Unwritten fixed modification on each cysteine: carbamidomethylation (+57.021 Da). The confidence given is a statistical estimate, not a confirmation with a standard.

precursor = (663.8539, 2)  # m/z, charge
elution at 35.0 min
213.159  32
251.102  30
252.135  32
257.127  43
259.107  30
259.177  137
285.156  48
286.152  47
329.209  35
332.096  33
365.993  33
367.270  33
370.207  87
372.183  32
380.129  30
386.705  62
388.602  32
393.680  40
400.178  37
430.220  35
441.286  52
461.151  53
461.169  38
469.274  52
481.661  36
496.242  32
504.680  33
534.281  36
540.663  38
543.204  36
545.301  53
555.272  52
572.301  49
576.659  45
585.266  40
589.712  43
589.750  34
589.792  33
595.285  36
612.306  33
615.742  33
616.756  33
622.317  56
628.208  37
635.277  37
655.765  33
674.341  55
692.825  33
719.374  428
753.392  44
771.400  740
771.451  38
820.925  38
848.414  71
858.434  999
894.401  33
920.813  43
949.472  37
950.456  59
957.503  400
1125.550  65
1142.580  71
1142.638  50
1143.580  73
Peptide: LAGQVSPEELQR, probability 99%
Modified residues: none
Chemical formula: C56H95N17O20
Matched intensity: 53%
Bond coverage: 6 of 11
Observed mass: 1325.693 Da
Fragment assignments: int(GQV) = 285.156, y2-NH3 = 286.152, b4 = 370.207, b5 = 469.274, y9-H2O++ = 534.281, y4 = 545.301, y5 = 674.341, y6-H2O = 753.392, y6 = 771.400, y7 = 858.434, y8 = 957.503, y10-NH3 = 1125.550, y10 = 1142.580, y10 iso1 = 1143.580

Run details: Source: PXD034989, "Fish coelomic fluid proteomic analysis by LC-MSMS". Digest: trypsin. The instrument was timsTOF Pro.